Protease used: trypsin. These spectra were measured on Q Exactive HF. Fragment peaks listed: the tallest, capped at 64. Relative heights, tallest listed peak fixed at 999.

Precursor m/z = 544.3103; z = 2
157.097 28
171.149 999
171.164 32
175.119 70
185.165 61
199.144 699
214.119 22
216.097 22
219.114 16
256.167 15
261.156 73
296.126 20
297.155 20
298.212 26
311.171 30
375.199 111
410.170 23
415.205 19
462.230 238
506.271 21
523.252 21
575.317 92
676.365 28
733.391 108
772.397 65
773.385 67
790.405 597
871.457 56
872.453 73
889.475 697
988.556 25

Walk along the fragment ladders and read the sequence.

From precursor m/z 544.3103 and charge 2+, the neutral mass comes to 1086.606 Da.

y series | from C-terminus | start H2O + H+ (19.018):
y2 261.156: +242.138 = a gap that could be E + L/I, or K + N
y3 375.199: +114.043 = N
y4 462.230: +87.031 = S
y5 575.317: +113.087 = L/I
y6 676.365: +101.048 = T
y7 733.391: +57.026 = G
y8 790.405: +57.014 = G
y9 889.475: +99.070 = V
y10 988.556: +99.081 = V
Whole peptide (MH+) minus the last y ion: 99.06 = V

From a start of one proton (1.007), the b ions read from the N-terminal end:
b2 199.144: +198.137 = tentatively V + V
b3 298.212: +99.068 = V

Sequence with mass gaps: VVVGGTLSN[242.138]. I and L are not distinguished.

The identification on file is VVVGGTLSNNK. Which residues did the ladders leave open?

242.138 Da is NK, whose residues add up to 242.138.
Calculated mass 1086.603 Da; observed 1086.606 Da.

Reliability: 0.99
What each peak is: {"171.15": "a2+", "199.14": "b2+", "889.48": "y9+", "790.41": "y8+", "462.23": "y4+", "375.20": "y3+", "733.39": "y7+", "575.32": "y5+", "872.45": "y9-NH3+", "261.16": "y2+", "773.39": "y8-NH3+", "772.40": "y8-H2O+", "871.46": "y9-H2O+", "157.10": "internal VG", "676.37": "y6+", "298.21": "b3+", "988.56": "y10+", "214.12": "internal VGG", "216.10": "internal GGT", "256.17": "internal VVG"}